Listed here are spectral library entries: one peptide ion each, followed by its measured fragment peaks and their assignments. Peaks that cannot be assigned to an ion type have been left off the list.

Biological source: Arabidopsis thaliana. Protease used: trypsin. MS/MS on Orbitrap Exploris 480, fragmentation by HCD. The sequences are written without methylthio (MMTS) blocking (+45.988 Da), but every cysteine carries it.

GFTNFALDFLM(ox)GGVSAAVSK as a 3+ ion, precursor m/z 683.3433
120.08 100 imm F
129.10 13 y1-H2O+
130.09 3 y1-NH3+
147.11 6 y1+
157.13 4 internal AL-CO
177.10 50 a2+
185.13 5 internal AL
188.10 4 internal TN-CO
198.09 5 internal TN-H2O
205.06 9 internal M(ox)G
205.10 25 b2+
216.10 20 internal TN
216.14 5 y2-H2O+
219.11 4 internal FA
230.11 6 internal SAA
234.12 5 internal NF-CO
234.15 41 y2+
235.11 7 internal DF-CO
261.13 7 internal LM(ox)
262.09 3 internal M(ox)GG
262.12 11 internal NF
263.10 13 internal DF
288.13 7 b3-H2O+
300.16 9 internal ALD
306.15 8 b3+
318.15 5 internal LM(ox)G
329.18 6 internal VSAA
333.16 13 internal NFA
333.21 15 y3+
363.17 8 internal FTN
375.17 8 internal LM(ox)GG
376.19 11 internal LDF
402.18 6 b4-H2O+
403.16 6 b4-NH3+
404.25 13 y4+
420.19 3 b4+
429.74 13 y10-CH4SO++
434.20 6 internal TNFA
447.22 5 internal FALD
453.22 6 y10-NH3++
461.74 11 y10++
475.29 11 y5+
486.28 5 y11-CH4SO++
518.28 8 y11++
550.23 8 b5-NH3+
562.32 47 y6+
567.26 10 b5+
621.27 9 b6-NH3+
638.30 4 b6+
661.39 11 y7+
718.41 16 y8+
734.36 7 b7-NH3+
775.43 99 y9+
848.40 4 b8-H2O+
858.47 26 y10-CH4SO+
866.41 10 b8+
922.47 59 y10+
971.56 8 y11-CH4SO+
995.46 11 b9-H2O+
1013.48 11 b9+
1035.55 13 y11+
1182.62 6 y12+
1233.66 5 y13-CH4SO+
1297.65 10 y13+
P(correct): 99%

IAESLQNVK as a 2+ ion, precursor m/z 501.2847
129.10 13 y1-H2O+
130.09 6 y1-NH3+
147.11 16 y1+
157.13 88 a2+
173.09 7 internal AE-CO
173.13 6 internal SL-CO
185.13 71 b2+
186.12 3 internal NV-CO
199.07 2 internal ES-H2O
201.09 12 internal AE
201.12 5 internal SL
214.12 2 internal NV
217.08 2 internal ES
242.15 6 internal LQ
243.11 7 internal QN
246.18 6 y2+
270.11 3 internal AES-H2O
288.12 6 internal AES
301.19 2 y5++
314.17 4 b3+
329.18 5 internal SLQ
336.19 1 y6-NH3++
342.18 2 internal QNV
343.20 4 y3-NH3+
356.19 3 internal LQN
360.23 24 y3+
383.19 4 b4-H2O+
401.21 3 b4+
443.22 5 internal SLQN
458.23 2 internal ESLQ
470.28 4 y4-H2O+
471.26 14 y4-NH3+
488.28 21 y4+
601.37 15 y5+
688.40 52 y6+
799.43 17 y7-H2O+
817.44 88 y7+
870.47 7 y8-H2O+
888.48 100 y8+
P(correct): 99%